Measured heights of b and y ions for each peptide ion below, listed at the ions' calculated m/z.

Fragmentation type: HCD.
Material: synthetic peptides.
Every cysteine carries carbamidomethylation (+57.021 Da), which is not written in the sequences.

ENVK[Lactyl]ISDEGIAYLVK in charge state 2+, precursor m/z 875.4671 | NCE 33
mz[147.113] = 18 [y1]
mz[244.093] = 82 [b2]
mz[246.181] = 18 [y2]
mz[343.161] = 26 [b3]
mz[359.265] = 21 [y3]
mz[522.329] = 27 [y4]
mz[543.277] = 21 [b4]
mz[593.366] = 26 [y5]
mz[656.361] = 6 [b5]
mz[706.450] = 6 [y6]
mz[763.471] = 15 [y7]
mz[858.420] = 18 [b7]
mz[892.514] = 18 [y8]
mz[1007.541] = 16 [y9]
mz[1094.573] = 100 [y10]
mz[1207.657] = 55 [y11]
mz[1407.773] = 17 [y12]
mz[1506.841] = 3 [y13]

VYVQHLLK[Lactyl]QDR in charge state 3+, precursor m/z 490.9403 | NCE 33
mz[175.119] = 58 [y1]
mz[263.139] = 35 [b2]
mz[290.146] = 9 [y2]
mz[418.204] = 23 [y3]
mz[491.277] = 84 [y7++]
mz[555.307] = 4 [y8++]
mz[604.841] = 31 [y9++]
mz[618.321] = 62 [y4]
mz[686.373] = 34 [y10++]
mz[731.405] = 97 [y5]
mz[844.489] = 100 [y6]
mz[981.548] = 80 [y7]
mz[1109.606] = 17 [y8]

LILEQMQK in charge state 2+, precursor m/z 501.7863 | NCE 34
mz[147.113] = 11 [y1]
mz[227.175] = 30 [b2]
mz[275.171] = 14 [y2]
mz[340.259] = 1 [b3]
mz[406.212] = 23 [y3]
mz[534.270] = 22 [y4]
mz[663.313] = 27 [y5]
mz[776.397] = 100 [y6]
mz[889.481] = 12 [y7]

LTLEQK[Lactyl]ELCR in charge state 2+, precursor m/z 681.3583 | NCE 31
mz[175.119] = 76 [y1]
mz[215.139] = 100 [b2]
mz[328.223] = 1 [b3]
mz[457.266] = 7 [b4]
mz[514.287] = 5 [b8++]
mz[517.750] = 1 [y7++]
mz[574.292] = 1 [y8++]
mz[585.324] = 9 [b5]
mz[594.302] = 3 [b9++]
mz[624.816] = 12 [y9++]
mz[785.440] = 5 [b6]
mz[905.451] = 10 [y6]
mz[1027.567] = 1 [b8]
mz[1034.494] = 1 [y7]
mz[1147.578] = 2 [y8]